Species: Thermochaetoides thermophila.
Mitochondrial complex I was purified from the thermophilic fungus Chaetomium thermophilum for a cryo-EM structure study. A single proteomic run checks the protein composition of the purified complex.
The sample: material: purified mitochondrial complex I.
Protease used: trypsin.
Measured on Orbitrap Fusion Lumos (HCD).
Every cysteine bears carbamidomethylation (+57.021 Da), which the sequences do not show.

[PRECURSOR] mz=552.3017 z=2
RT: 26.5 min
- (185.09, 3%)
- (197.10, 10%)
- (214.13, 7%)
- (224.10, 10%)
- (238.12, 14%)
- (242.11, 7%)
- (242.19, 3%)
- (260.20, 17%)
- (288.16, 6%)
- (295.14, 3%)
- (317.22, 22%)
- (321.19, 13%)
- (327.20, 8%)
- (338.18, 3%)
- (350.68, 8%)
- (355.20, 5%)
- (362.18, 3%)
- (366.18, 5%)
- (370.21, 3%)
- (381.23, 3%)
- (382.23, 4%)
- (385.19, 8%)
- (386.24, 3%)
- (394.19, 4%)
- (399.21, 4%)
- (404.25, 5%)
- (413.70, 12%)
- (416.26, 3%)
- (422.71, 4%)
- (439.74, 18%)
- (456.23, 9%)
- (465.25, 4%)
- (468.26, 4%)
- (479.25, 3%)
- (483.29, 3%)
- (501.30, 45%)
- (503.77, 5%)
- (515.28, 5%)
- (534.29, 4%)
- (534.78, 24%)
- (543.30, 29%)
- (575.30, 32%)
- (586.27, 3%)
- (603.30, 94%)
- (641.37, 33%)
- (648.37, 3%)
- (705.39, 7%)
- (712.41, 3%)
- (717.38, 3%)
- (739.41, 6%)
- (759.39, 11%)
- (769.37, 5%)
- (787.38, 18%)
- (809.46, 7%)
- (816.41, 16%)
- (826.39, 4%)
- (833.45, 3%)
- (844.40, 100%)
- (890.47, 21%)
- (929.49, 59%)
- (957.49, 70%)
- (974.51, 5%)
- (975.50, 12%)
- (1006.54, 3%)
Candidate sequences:
- GRGGAGFPSGLK	99%
Chemical formula: C48H78N16O14; Calculated mass: 1102.5883 Da; Cleavages seen: 9 of 11; Neutral mass: 1102.589 Da; Order not shown by the fragments: G1-R2, G4-A5
Annotated peaks: 260.20 is y2+, 317.22 is y3+, 404.25 is y4+, 501.30 is y5+, 648.37 is y6+, 705.39 is y7+, 833.45 is y9+, 890.47 is y10+, 214.13 is b2+, 399.21 is b5+, 456.23 is b6+, 603.30 is b7+, 350.68 is b8++, 787.38 is b9+, 394.19 is b9++, 844.40 is b10+, 422.71 is b10++, 957.49 is b11+, 479.25 is b11++, 242.19 is y2-H2O+, 386.24 is y4-H2O+, 483.29 is y5-H2O+, 515.28 is y11-NH3++, 197.10 is b2-NH3+, 586.27 is b7-NH3+, 769.37 is b9-H2O+, 385.19 is b9-H2O++, 826.39 is b10-H2O+, 413.70 is b10-H2O++, 575.30 is a7+, 759.39 is a9+, 816.41 is a10+, 929.49 is a11+, 543.30 is parent-H2O++, 185.09 is internal PS, 224.10 is internal PSG-H2O, 242.11 is internal PSG, 355.20 is internal PSGL